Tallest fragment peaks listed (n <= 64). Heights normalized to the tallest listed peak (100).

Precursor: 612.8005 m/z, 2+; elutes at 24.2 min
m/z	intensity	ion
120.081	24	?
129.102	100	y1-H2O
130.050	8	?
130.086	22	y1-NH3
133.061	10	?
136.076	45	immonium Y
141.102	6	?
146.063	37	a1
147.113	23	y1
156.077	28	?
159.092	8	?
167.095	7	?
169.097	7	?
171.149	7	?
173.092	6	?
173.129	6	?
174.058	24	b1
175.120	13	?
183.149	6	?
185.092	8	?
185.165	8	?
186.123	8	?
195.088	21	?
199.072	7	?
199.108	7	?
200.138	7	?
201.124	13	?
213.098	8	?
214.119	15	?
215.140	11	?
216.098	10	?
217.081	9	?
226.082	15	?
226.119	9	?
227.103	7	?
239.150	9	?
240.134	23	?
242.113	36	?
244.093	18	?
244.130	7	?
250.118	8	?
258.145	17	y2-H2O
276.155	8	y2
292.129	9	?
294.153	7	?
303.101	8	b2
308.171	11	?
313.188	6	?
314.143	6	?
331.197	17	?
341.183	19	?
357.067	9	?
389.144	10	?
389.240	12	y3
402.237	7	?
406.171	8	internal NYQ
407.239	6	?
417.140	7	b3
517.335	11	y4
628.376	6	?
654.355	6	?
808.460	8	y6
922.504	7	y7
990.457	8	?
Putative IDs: {"(ac)-MENYQKLEK": "50%", "(ac)-MENYQKIEK": "50%"}
The I/L forms fit the peaks equally well.
Neutral mass: 1223.586 Da

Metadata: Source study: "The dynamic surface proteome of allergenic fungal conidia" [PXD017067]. Enzyme used for proteolysis: trypsin. The data come from Q Exactive.